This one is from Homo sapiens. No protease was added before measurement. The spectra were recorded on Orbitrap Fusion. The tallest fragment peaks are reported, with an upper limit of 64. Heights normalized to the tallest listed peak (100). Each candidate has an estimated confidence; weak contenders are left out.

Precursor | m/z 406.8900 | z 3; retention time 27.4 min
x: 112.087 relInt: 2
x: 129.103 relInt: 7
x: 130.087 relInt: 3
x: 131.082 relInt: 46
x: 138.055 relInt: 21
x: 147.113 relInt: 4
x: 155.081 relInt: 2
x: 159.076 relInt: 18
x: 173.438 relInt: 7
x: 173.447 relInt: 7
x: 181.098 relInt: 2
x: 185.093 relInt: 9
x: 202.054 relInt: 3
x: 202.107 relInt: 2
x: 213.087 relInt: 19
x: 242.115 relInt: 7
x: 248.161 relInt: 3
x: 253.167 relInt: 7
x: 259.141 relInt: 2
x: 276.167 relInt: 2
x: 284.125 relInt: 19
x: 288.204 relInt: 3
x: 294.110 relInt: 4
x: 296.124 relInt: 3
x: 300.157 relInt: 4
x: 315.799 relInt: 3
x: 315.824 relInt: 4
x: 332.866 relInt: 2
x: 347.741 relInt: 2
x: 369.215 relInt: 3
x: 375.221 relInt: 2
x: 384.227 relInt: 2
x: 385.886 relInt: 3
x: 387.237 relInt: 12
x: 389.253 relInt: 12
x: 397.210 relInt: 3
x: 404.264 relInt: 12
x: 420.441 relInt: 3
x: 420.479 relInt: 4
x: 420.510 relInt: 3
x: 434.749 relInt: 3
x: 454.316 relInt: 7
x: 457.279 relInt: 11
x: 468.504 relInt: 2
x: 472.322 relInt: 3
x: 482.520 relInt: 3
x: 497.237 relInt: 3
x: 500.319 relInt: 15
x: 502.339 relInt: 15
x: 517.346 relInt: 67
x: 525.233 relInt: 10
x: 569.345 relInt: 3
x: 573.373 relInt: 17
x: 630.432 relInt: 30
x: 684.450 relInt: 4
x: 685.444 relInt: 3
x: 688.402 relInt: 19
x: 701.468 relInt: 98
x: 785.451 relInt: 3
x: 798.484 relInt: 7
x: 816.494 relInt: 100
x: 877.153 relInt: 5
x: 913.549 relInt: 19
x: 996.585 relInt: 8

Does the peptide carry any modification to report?
Yes. Modification list: oxidation on M3.

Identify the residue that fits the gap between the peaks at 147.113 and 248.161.
The gap is 101.048, which matches threonine (T), residue mass 101.048.

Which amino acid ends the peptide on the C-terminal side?
Lysine, symbol K.

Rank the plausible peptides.
SAM[+15.9949]PDAIIRTK
P(correct): 99%

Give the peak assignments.
816.494	y7
701.468	y6
517.346	y4
131.082	a2
630.432	y5
213.087	internal-PD
913.549	y8
284.125	internal-PDA
159.076	b2
500.319	y4-NH3
387.237	y3-NH3
404.264	y3
457.279	y8++
525.233	b6-CH4SO
185.093	internal-PD-CO
996.585	y9-CH4SO
798.484	y7-H2O
242.115	b3-CH4SO
454.316	internal-AIIR
129.103	y1-H2O
300.157	internal-DAI
147.113	y1
130.087	y1-NH3
248.161	y2
397.210	internal-PDAI
112.087	imm. R-NH3

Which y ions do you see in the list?
y1, y2, y3, y4, y5, y6, y7 and y8.

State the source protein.
Low-density lipoprotein receptor-related protein 11 (LRP11, Q86VZ4), residues 98 to 108.

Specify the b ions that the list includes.
b2.

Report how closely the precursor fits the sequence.
Calc. m/z 406.8885, error +3.6 ppm.